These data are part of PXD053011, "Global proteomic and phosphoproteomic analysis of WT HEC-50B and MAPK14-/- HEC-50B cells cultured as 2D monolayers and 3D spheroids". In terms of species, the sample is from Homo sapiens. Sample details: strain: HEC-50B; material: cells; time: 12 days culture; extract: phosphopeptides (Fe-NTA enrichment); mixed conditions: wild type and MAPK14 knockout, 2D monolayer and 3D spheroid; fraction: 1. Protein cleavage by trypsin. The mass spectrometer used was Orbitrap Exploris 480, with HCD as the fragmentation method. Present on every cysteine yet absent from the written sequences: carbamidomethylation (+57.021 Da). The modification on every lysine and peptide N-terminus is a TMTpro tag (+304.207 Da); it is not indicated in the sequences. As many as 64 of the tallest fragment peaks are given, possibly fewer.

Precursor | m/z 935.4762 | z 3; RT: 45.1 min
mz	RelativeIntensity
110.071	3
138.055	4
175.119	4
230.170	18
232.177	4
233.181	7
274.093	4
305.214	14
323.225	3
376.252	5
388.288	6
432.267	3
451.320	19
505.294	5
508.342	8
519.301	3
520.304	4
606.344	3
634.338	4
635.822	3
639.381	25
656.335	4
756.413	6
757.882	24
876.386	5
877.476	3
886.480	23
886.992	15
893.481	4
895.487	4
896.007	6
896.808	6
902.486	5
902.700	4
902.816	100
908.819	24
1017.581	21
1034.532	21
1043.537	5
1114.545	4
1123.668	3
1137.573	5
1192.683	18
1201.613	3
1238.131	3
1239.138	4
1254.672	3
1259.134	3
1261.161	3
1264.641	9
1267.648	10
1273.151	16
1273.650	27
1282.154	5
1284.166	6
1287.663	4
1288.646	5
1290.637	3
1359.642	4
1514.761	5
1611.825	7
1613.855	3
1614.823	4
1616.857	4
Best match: AEEGKS(+79.97)PFRESSGDGMK (98%)
Mods: phosphorylation on S6
Molecular formula: C98[13C]21H194N25[15N]6O41PS
Precursor error: +1.2 ppm
Matched intensity: 43%
Protein: Zinc finger protein 609 (ZNF609, O15014)
Measured neutral mass: 2803.407 Da
Order not shown by the fragments: G4-K5, P7-F8, E10-D14, G15-M16
Matched peaks: precursor-H3PO4³⁺ = 902.816 | y(3) = 639.381 | y(11)²⁺ = 757.882 | b(14)-H3PO4²⁺ = 1034.532 | y(1) = 451.320 | b(6)-H3PO4 = 1192.683 | whole tag = 305.214 | b(2) = 505.294 | y(11) = 1514.761 | b(1) = 376.252 | b(3) = 634.338 | y(8) = 1114.545 | a(3) = 606.344 | y(9)²⁺ = 635.822 | b(5) = 1123.668